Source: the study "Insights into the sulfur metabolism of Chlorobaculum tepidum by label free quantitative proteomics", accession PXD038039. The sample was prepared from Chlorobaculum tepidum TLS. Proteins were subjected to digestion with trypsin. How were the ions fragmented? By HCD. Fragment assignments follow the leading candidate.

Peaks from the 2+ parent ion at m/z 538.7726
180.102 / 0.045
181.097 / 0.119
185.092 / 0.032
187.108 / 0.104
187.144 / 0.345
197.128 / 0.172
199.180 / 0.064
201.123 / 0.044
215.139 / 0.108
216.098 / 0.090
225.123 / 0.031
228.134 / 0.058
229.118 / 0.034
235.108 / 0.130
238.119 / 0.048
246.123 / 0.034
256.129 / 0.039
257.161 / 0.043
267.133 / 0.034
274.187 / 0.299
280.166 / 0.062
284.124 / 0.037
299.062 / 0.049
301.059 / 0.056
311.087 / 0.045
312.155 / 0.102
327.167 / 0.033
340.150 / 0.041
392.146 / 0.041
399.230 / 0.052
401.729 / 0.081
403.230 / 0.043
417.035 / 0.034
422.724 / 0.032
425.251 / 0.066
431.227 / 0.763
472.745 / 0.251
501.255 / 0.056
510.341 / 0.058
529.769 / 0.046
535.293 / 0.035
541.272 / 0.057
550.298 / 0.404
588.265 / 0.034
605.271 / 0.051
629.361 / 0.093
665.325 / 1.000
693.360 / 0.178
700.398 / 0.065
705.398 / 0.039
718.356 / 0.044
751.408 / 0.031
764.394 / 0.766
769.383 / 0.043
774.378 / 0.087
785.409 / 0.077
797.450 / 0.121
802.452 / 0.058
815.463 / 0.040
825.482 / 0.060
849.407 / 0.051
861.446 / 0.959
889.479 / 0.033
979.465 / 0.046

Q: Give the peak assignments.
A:
274.187: y2 +VR
403.230: y3 +E
550.298: y4 +F
665.325: y5 +D
764.394: y6 +V
861.446: y7 +P
431.227: y7++
216.098: b3 +GGT
257.161: y2-NH3
472.745: y8-H2O++
501.255: y9-H2O++
529.769: p-H2O++
197.128: internal-PV
201.123: internal-EV-CO
229.118: internal-EV
238.119: internal-GTP-H2O
256.129: internal-GTP
312.155: internal-PVD
392.146: internal-DFE
588.265: internal-PVDFE

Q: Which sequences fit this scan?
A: GGTPVDFEVR
Match probability: 99%